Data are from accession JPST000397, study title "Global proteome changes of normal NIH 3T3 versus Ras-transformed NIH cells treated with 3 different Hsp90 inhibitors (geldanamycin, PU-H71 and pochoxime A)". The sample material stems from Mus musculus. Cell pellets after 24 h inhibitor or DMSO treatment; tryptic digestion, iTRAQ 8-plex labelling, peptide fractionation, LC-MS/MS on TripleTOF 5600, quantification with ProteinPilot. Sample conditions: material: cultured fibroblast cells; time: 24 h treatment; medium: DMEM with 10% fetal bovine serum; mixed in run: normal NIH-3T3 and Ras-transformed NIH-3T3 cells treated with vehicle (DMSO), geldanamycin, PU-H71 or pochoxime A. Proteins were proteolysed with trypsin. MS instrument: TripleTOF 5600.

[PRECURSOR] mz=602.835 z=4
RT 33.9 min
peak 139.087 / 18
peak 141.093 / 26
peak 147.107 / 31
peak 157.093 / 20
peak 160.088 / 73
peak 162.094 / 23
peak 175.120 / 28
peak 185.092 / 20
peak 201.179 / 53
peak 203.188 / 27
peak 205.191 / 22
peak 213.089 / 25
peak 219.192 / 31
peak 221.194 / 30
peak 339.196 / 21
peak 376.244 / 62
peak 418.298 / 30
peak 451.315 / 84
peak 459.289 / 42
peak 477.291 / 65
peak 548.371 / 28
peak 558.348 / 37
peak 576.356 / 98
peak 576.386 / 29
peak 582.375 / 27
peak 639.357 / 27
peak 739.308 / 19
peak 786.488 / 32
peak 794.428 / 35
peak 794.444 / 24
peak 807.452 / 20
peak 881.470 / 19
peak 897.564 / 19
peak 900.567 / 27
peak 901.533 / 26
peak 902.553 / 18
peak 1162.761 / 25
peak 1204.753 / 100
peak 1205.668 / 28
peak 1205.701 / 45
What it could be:
* (+304.21)-ATVPLQSNVIEASPDMK(+304.21) [0.90]
Theoretical neutral mass: 2407.3242 Da | Explained intensity: 36% | Cleavages seen: 7 of 16 | From protein: DnaJ heat shock protein family (Hsp40) member C13 (Dnajc13, D4AFX7) | Residues: 958-974 | Observed mass: 2407.311 Da | Residues the ladder does not order: P4-L5, Q6-A12, P14-M16
Peaks accounted for: 451.315 y1, 794.444 y4, 881.470 y5, 376.244 b1, 477.291 b2, 576.356 b3, 786.488 b5, 459.289 b2-H2O, 558.348 b3-H2O, 548.371 a3, 339.196 int PLQ